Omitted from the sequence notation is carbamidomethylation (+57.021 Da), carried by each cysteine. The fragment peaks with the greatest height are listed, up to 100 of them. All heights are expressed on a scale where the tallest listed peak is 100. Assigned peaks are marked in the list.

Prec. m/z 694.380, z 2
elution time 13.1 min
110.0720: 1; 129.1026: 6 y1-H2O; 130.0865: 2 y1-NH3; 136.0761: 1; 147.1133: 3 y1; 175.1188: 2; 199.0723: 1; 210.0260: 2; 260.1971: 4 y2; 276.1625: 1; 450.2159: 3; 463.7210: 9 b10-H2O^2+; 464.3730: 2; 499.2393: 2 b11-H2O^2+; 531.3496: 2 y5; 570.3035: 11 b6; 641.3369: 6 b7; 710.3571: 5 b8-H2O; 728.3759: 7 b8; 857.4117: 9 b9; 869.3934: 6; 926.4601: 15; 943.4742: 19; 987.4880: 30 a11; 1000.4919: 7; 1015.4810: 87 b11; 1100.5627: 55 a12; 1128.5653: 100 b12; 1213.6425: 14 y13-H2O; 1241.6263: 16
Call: RAVAGDASESALLK
Certainty: 99%
Runners-up: none close
Modified residues: none
Chemical formula: C58H102N18O21
Monoisotopic mass: 1386.7467 Da
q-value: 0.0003
Neutral mass: 1386.745 Da
Stretches of unproven order: R1-D6, S10-A11

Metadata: Digest: trypsin.